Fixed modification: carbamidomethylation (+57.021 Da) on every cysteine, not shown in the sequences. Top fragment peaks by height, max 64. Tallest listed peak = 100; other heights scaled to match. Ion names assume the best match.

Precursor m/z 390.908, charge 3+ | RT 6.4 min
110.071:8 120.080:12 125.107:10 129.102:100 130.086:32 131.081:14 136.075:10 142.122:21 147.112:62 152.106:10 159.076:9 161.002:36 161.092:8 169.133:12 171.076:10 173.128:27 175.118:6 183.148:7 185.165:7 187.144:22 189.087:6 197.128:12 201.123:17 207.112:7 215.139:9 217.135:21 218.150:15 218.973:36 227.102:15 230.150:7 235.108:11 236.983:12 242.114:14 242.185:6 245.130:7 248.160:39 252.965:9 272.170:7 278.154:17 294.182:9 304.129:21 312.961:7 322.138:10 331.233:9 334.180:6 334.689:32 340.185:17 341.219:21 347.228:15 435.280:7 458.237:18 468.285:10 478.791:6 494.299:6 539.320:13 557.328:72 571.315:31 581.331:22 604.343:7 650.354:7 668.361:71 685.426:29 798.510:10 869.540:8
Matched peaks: y1 147.11, y2 218.15, y3 331.23, y5 557.33, y6 685.43, y7 798.51, y8 869.54, y8++ 435.28, y9++ 478.79, b2 215.14, y1-H2O 129.10, y1-NH3 130.09, y2-NH3 201.12, y5-H2O 539.32, b2-H2O 197.13, b5-H2O 468.29, a2 187.14, internal PEI 340.19
Top hit: LTSAIKPEIAK
Reliability: 99%
Modified residues: none
Molecular formula: C53H95N13O16
Theoretical neutral mass: 1169.7020 Da
Neutral mass: 1169.702 Da
Order not fixed by the main ion series: L1-T2, P7-E8

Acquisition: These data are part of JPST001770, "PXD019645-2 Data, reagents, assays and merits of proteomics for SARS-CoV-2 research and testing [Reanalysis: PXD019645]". Protein cleavage by trypsin. Spectrometer: Orbitrap Fusion Lumos.